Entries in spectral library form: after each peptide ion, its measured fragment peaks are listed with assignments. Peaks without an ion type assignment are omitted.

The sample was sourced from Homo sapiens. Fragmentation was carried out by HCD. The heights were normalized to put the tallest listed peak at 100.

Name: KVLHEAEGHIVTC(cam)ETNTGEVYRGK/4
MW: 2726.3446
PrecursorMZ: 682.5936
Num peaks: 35
129.102 83 y1-H2O+
136.076 17 imm Y
147.113 19 y1+
159.076 13 internal-TG
204.134 19 y2+
216.097 16 internal-TN
251.150 17 internal-LH
262.085 25 internal-TC(cam)
311.688 17 y5++
360.235 19 y3+
367.203 9 y6-H2O++
391.128 14 internal-TC(cam)E
404.720 12 y7++
455.242 16 y8++
501.262 53 b9++
523.299 61 y4+
549.294 13 b10-NH3++
557.805 53 b10++
622.367 83 y5+
648.856 23 b12-H2O++
657.861 26 b12++
737.880 32 b13++
751.412 35 y6+
757.852 17 y13++
802.400 28 b14++
807.443 11 b7+
808.434 100 y7+
843.921 14 b15-H2O++
864.463 17 b8+
909.480 55 y8+
1001.524 22 b9+
1006.505 18 y9-NH3+
1023.523 41 y9+
1213.670 17 b11+
1253.619 12 y11+
Certainty: confident, 99%